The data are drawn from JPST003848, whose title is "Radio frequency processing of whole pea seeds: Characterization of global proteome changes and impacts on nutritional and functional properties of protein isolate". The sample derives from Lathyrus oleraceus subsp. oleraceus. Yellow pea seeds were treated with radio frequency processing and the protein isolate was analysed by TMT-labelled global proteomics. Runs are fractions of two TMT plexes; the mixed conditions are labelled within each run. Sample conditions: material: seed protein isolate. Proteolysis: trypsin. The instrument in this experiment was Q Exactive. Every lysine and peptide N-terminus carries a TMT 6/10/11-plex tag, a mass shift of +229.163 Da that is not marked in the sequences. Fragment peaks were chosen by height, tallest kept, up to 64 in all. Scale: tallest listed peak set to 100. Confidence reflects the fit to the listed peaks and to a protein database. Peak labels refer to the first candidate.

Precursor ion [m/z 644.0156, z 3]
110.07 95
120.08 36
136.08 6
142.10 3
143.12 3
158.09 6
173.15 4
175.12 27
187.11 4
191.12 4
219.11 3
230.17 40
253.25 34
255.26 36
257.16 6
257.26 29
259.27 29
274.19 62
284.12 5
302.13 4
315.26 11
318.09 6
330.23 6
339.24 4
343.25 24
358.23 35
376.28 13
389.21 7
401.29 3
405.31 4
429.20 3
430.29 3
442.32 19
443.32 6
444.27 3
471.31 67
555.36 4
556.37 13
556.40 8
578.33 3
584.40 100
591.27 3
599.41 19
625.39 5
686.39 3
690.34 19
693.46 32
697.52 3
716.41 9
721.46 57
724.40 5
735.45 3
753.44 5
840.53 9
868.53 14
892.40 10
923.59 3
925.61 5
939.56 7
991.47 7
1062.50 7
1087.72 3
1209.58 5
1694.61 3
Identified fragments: {"y1 +R": 175.12, "y2 +V": 274.19, "y3 +D": 389.21, "y5 +SD": 591.27, "y6 +V": 690.34, "y8 +SD": 892.40, "y9 +V": 991.47, "y10 +A": 1062.50, "y11 +F": 1209.58, "b1 +Q": 358.23, "b2 +L": 471.31, "b3 +L": 584.40, "b4 +H": 721.46, "b5 +F": 868.53, "b6 +A": 939.56, "y1-17": 158.09, "y2-17": 257.16, "a1": 330.23, "a2": 443.32, "a3": 556.40, "a4": 693.46, "a5": 840.53, "int(VS)": 187.11, "int(FA-28)": 191.12, "int(FA)": 219.11, "int(VSD-18)": 284.12, "int(VSD)": 302.13, "int(SDD)": 318.09, "immonium H": 110.07, "immonium F": 120.08, "tag ion": 230.17}
Interpretation: QLLHFAVSDVSDDVR
Est. probability: 99%
Not ruled out: none found
Elemental formula: C82[13C]4H137N22[15N]O27 | Monoisotopic mass: 1929.0159 Da | Explained intensity: 69% | Cleavages seen: 12 of 14 | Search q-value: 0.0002 | Protein match: 26S proteasome non-ATPase regulatory subunit 1 homolog (KIW84_070205, A0A9D4ZTB4) | Protein positions: 616-630